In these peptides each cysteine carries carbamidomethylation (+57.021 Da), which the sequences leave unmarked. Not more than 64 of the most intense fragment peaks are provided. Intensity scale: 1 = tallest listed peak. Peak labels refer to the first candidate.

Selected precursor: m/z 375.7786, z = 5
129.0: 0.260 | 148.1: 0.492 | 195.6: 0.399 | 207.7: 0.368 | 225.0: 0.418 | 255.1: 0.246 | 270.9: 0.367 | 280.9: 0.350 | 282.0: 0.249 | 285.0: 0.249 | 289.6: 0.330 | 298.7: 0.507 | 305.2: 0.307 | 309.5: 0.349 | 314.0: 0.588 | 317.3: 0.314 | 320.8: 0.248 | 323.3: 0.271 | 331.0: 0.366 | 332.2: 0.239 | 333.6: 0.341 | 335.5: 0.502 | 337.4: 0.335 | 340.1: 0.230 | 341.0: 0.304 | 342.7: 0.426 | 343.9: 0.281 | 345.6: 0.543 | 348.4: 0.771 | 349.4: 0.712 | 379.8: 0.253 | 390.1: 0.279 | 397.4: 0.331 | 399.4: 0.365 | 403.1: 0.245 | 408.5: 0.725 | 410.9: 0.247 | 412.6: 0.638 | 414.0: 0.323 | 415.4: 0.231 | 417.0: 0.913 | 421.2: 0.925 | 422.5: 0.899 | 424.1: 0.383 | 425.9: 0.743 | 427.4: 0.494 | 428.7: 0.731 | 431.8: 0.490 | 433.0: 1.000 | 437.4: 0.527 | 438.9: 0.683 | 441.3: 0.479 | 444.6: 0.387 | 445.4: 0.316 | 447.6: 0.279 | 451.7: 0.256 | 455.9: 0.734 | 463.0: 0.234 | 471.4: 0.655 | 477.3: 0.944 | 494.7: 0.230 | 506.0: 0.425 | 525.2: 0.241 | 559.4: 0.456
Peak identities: y1 +E = 148.1 | y2 +H = 285.0 | y4++ +HS = 255.1 | y10++ = 559.4 | b3 +DHH = 390.1 | b6++ +GPT = 323.3 | b7++ +L = 379.8 | b8++ +G = 408.5 | a2 = 225.0
Interpretation: DHHGPTLGAKQHSHSHE 99%
Mods: none
Calculated monoisotopic mass: 1873.8568 Da
Error: -0.1 ppm
Bond coverage: 7 of 16
Species: Schizosaccharomyces pombe
Precursor neutral mass: 1873.857 Da
Residues whose order the peaks leave open: D1-H3, G4-T6, A9-S13, H14-S15

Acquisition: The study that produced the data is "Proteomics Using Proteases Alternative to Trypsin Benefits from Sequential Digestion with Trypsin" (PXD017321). Source organism: Schizosaccharomyces pombe OY26. Experimental condition: strain: oy26; material: whole cell lysate; extract: in-gel digest with AspN. Enzyme used for proteolysis: Asp-N. Acquisition details: instrument LTQ Orbitrap Elite, fragmentation CID. Expect fragment mass errors of up to 0.5 m/z.